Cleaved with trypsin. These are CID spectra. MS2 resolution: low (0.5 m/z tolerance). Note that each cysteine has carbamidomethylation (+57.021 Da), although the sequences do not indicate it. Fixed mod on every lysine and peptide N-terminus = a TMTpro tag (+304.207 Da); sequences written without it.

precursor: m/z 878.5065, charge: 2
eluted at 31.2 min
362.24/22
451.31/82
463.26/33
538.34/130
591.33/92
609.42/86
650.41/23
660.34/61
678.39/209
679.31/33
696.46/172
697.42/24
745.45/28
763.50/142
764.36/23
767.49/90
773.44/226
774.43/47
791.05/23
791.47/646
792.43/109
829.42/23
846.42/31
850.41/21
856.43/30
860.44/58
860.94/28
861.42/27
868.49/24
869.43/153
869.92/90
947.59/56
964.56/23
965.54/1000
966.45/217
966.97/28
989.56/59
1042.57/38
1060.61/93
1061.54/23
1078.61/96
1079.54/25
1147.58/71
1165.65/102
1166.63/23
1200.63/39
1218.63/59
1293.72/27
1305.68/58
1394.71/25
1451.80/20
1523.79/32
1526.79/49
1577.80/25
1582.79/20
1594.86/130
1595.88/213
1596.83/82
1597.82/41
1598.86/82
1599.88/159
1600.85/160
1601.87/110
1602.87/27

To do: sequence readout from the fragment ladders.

The precursor's neutral mass is 1754.998 Da, given m/z 878.5065 and charge 2+.

Stepping through the y ions from the C-terminus, beginning from water plus a proton (19.018):
y1 451.31: +432.29 = K(+304.21)
y2 538.34: +87.03 = S
y3 609.42: +71.08 = A
y4 696.46: +87.04 = S
y5 767.49: +71.03 = A
y6 868.49: +101.00 = T
y7 965.54: +97.05 = P
y8 1078.61: +113.07 = L/I
y9 1165.65: +87.04 = S
y10 1293.72: +128.07 = Q
y11 1394.71: +100.99 = T
From the last y ion to the intact peptide (MH+): 361.30 = G with the terminal +304.21

With a proton (1.007) as the starting point, the b ladder from the N-terminus reads:
b1 362.24: +361.23 = G with the terminal +304.21
b2 463.26: +101.02 = T
b3 591.33: +128.07 = Q
b4 678.39: +87.06 = S
b5 791.47: +113.08 = L/I
b7 989.56: +198.09 = a gap that may be P + T, or V + V (this step gives no order)
b8 1060.61: +71.05 = A
b9 1147.58: +86.97 = S
b10 1218.63: +71.05 = A
b11 1305.68: +87.05 = S
How far from the last b ion to MH+ minus water? 432.32 = K(+304.21)

The match is the peptide GTQSLPTASASK. Its calculated mass is 1755.002 Da. These steps cannot tell L from I.

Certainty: near certain
Assignments: 451.31 = y1; 538.34 = y2; 609.42 = y3; 696.46 = y4; 767.49 = y5; 868.49 = y6; 965.54 = y7; 1078.61 = y8; 1165.65 = y9; 1293.72 = y10; 1394.71 = y11; 362.24 = b1; 463.26 = b2; 591.33 = b3; 678.39 = b4; 791.47 = b5; 989.56 = b7; 1060.61 = b8; 1147.58 = b9; 1218.63 = b10; 1305.68 = b11; 850.41 = y6-H2O; 947.59 = y7-H2O; 660.34 = b4-H2O; 773.44 = b5-H2O; 1042.57 = b8-H2O; 1200.63 = b10-H2O; 650.41 = a4; 763.50 = a5; 860.44 = a6; 869.43 = parent-H2O++; 697.42 = y4 isotope; 792.43 = b5 isotope; 966.45 = y7 isotope; 1079.54 = y8 isotope; 1166.63 = y9 isotope